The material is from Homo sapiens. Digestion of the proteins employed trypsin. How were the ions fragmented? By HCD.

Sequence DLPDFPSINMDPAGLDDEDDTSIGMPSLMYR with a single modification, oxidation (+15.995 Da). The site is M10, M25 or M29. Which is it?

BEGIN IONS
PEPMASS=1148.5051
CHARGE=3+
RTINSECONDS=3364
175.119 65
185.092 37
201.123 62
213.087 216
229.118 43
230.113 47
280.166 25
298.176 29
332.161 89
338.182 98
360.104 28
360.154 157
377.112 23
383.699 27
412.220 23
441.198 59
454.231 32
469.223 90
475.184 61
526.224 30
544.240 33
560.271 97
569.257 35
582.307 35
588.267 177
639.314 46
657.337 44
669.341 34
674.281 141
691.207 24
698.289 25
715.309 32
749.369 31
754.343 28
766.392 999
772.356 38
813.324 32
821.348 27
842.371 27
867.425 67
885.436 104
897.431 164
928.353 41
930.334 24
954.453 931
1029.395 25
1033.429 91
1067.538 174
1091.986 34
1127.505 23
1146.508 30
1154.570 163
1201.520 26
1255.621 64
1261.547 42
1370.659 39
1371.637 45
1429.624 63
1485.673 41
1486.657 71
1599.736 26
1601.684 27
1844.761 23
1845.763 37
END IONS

The evidence from y(7) at 897.431, y(8) at 954.453 and y(9) at 1067.538 fits M10 and not M25. There is a fit between y(6) at 766.392, y(8) at 954.453 and y(9) at 1067.538 and M10, and none between y(6) at 766.392, y(8) at 954.453 and y(9) at 1067.538 and M29. Modification site M10, peptide DLPDFPSINM[Oxidation]DPAGLDDEDDTSIGMPSLMYR.

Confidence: confident
Fragment ions: 175.12 (y(1)); 338.18 (y(2)); 469.22 (y(3)); 582.31 (y(4)); 669.34 (y(5)); 766.39 (y(6)); 383.70 (y(6) 2+); 897.43 (y(7)); 954.45 (y(8)); 1067.54 (y(9)); 1154.57 (y(10)); 1255.62 (y(11)); 1485.67 (y(13)); 1844.76 (y(16)); 1091.99 (y(20) 2+); 229.12 (b(2)); 441.20 (b(4)); 588.27 (b(5)); 772.36 (b(7)); 885.44 (b(8)); 1146.51 (b(10)); 1261.55 (b(11)); 1429.62 (b(13)); 1486.66 (b(14)); 1599.74 (b(15)); 749.37 (y(6)-NH3); 754.34 (b(7)-H2O); 867.43 (b(8)-H2O); 201.12 (a(2)); 298.18 (a(3)); 560.27 (a(5)); 185.09 (internal PS); 213.09 (internal PD); 332.16 (internal FPS); 360.10 (internal DDE); 360.15 (internal PDF); 377.11 (internal NM[Oxidation]D); 412.22 (internal PSIN); 454.23 (internal PAGLD); 544.24 (internal PDFPS); 569.26 (internal PAGLDD); 674.28 (internal PSINM[Oxidation]D); 1845.76 (y(16) isotope)